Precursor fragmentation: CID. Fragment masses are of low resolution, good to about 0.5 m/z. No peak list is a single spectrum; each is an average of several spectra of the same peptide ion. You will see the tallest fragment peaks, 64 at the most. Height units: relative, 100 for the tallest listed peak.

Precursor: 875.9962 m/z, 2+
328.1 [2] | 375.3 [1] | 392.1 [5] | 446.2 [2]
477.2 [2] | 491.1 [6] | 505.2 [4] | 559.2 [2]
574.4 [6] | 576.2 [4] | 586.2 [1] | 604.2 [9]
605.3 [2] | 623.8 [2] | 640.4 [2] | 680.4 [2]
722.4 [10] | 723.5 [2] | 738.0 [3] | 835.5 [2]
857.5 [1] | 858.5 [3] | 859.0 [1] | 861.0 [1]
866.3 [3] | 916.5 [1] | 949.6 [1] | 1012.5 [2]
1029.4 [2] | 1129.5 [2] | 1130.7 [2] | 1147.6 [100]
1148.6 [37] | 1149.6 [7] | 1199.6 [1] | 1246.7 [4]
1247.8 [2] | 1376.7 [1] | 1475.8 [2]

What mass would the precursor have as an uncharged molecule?
1749.978 Da, from (m/z − 1.00728) × 2.

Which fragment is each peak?
y10 1147.6, y10 isotope 1148.6, y6 722.4, b5 604.2, y10++ 574.4, b3 392.1, a5 576.2, b4 505.2, y13++ 738.0, y6 isotope 723.5, y12++ 680.4, a4 477.2, b13 1475.8, b5 isotope 605.3, b9-NH3 1012.5, b12 1376.7, b8 916.5

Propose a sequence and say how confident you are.
YIDLVPTNLPHLVTR
How sure: confident

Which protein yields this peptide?
Cytochrome P450 2C11 (Cyp2c11, P08683), residues 358 to 372.

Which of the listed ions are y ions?
y6, y10, y12 and y13.

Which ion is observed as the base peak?
At m/z 1147.6: y10, corresponding to the last 10 residues (PTNLPHLVTR), charge 1+.